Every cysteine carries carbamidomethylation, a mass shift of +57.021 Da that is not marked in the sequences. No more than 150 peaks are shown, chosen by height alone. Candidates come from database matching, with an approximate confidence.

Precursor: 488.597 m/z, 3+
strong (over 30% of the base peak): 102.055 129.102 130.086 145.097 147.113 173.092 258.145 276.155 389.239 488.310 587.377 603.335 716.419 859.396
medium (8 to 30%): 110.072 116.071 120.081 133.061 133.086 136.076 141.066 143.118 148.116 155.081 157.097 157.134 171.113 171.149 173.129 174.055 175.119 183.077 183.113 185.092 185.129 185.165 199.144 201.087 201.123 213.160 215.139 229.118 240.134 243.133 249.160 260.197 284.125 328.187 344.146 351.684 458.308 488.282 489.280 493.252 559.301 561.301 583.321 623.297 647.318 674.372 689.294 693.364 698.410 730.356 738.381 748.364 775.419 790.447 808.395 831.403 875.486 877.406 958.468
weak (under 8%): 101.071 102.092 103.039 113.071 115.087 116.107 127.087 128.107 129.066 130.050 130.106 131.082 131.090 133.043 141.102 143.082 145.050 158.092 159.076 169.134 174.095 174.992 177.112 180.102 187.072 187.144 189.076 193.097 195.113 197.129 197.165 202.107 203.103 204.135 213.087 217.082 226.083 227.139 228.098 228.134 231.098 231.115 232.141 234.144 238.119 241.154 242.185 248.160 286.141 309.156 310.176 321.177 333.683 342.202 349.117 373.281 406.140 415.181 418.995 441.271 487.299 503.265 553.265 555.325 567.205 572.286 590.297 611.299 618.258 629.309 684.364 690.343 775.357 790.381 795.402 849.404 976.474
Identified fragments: 147.113 = y1 | 276.155 = y2 | 389.239 = y3 | 587.377 = y5 | 716.419 = y6 | 242.185 = b2 | 195.113 = b3++ | 503.265 = b5 | 590.297 = b6 | 647.318 = b7 | 748.364 = b8 | 877.406 = b9 | 976.474 = b10 | 129.102 = y1-H2O | 130.086 = y1-NH3 | 258.145 = y2-H2O | 698.410 = y6-H2O | 243.133 = b5-H2O++ | 572.286 = b6-H2O | 583.321 = b7-CH4SO | 629.309 = b7-H2O | 684.364 = b8-CH4SO | 730.356 = b8-H2O | 859.396 = b9-H2O | 958.468 = b10-H2O | 310.176 = internal EVV-H2O | 328.187 = internal EVV | 342.202 = internal VLE | 349.117 = internal M[Oxidation]GGS | 441.271 = internal EVVL | 102.055 = imm(E) | 130.106 = y1-H2O 13C | 131.090 = y1-NH3 13C | 148.116 = y1 13C
Sequences that fit:
1. KIM[Oxidation]GGSGTEVVLEK, 0.99
Modified residues: oxidation on M3 | Share of listed intensity explained: 39% | Backbone bonds with an ion: 11 of 13 | Taxon: Mus musculus

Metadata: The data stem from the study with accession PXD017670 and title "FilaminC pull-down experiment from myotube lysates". Species in the dataset: Homo sapiens and Mus musculus. Conditions of this sample: strain: C2 myotubes; material: myotube lysate pull-down eluate (gel band). Peptides were generated by digestion with trypsin. The instrument was Q Exactive. Where isotope peaks gave a fragment's charge, it was converted to its singly charged m/z.